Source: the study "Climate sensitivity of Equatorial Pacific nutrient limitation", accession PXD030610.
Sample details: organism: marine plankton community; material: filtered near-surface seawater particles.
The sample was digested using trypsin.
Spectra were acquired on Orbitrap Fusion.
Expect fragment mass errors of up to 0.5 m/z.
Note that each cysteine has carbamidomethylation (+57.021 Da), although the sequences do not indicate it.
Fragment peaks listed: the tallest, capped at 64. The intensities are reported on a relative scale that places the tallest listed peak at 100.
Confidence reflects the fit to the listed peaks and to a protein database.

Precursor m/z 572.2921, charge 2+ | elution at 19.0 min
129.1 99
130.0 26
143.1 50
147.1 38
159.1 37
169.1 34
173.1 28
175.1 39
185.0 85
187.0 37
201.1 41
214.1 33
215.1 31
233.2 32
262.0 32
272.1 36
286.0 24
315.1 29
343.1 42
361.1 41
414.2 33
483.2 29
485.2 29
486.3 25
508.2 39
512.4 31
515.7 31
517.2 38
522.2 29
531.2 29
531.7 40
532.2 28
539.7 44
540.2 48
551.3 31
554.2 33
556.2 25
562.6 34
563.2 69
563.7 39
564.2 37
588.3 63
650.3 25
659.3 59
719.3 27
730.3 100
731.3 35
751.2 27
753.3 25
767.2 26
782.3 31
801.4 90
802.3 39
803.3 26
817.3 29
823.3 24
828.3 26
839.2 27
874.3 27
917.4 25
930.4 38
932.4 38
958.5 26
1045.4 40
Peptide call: EAAAAAAAAAAER
Probability correct: 0.99
Mods: none
Chemical formula: C46H78N16O18
Theoretical neutral mass: 1142.5680 Da
Intensity explained: 34%
Observed mass: 1142.570 Da
Residues the ladder does not order: E1-A2, A9-E12
Assigned peaks: a2 at 173.1, y1 at 175.1, b2 at 201.1, b3 at 272.1, a4 at 315.1, b4 at 343.1, b5 at 414.2, b6 at 485.2, y5 at 517.2, b7 at 556.2, precursor-H2O(2+) at 563.2, y6 at 588.3, y7 at 659.3, y8 at 730.3, y8 13C at 731.3, b10-H2O at 751.2, y9 at 801.4, y9 13C at 802.3